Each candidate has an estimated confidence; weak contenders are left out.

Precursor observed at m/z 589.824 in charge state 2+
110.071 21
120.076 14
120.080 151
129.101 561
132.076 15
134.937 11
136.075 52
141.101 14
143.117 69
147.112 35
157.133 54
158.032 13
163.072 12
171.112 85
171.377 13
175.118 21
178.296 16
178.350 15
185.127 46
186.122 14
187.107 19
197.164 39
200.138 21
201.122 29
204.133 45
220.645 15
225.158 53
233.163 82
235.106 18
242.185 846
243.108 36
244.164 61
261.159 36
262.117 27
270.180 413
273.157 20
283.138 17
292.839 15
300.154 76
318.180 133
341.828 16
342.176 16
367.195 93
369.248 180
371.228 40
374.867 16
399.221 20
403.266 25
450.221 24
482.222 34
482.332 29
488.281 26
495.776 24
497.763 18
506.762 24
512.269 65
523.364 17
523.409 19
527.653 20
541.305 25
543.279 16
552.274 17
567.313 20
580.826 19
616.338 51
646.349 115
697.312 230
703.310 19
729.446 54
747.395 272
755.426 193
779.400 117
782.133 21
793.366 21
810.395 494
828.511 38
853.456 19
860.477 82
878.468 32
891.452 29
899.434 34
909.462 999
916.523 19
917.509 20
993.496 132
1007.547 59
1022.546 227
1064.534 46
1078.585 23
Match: [Carbamidomethyl]-VLVLSQDYGK (80%)
Observed mass: 1177.633 Da
Explained peaks: 129.101 [a1], 136.075 [imm. Y], 147.112 [y1], 186.122 [y2-H2O], 187.107 [y2-NH3], 201.122 [int LS], 204.133 [y2], 242.185 [a2], 270.180 [b2], 367.195 [y3], 369.248 [b3], 482.222 [y4], 482.332 [b4], 697.312 [y6], 793.366 [y7-NH3], 810.395 [y7], 891.452 [y8-H2O], 909.462 [y8], 1022.546 [y9]

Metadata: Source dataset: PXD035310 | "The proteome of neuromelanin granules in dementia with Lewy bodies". Sample: Homo sapiens. Protease used: trypsin. These are HCD spectra acquired on Orbitrap Fusion Lumos.